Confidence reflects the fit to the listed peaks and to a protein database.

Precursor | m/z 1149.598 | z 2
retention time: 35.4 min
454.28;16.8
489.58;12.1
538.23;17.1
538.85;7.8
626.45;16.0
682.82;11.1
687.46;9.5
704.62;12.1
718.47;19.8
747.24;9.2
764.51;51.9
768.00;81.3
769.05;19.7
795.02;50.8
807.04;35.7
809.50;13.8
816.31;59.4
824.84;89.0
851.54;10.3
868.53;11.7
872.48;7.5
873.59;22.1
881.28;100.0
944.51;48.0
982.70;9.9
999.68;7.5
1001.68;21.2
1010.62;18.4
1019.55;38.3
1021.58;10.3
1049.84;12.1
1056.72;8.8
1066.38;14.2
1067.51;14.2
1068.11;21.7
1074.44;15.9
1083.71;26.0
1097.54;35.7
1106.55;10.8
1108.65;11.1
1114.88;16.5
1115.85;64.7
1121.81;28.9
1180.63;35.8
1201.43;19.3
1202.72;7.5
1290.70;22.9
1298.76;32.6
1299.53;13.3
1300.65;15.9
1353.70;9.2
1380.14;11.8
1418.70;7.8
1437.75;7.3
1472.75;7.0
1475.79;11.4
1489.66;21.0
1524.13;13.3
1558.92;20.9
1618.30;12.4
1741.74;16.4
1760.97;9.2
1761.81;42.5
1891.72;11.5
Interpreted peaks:
y4: 538.23
b13++: 718.47
y6: 764.51
b14++: 768.00
y14++: 809.50
b15++: 824.84
b16++: 881.28
y8-H2O or a9: 982.70
b9: 1010.62
b10: 1097.54
y9: 1114.88
b12: 1298.76
b13-NH3: 1418.70
b16: 1760.97
First choice: SNHVSRTEVSSNHVLIYLDK - high
Modifications: none
Molecular formula: C99H160N30O33
Calculated mass: 2297.1764 Da
Protein match: Alpha-2-macroglobulin (A2M, P01023)
Position in protein: 1402-1421
Taxon: Homo sapiens
Measured neutral mass: 2297.181 Da
Order not shown by the fragments: S1-R6, T7-V9, Y17-K20

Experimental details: Sample: Homo sapiens. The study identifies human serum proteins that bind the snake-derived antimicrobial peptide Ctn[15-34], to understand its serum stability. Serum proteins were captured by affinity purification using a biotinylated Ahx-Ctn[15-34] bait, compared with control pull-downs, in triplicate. Digest: trypsin. These are CID spectra acquired on LTQ Orbitrap Velos. Fragments were measured at unit resolution, so match them within 0.5 m/z.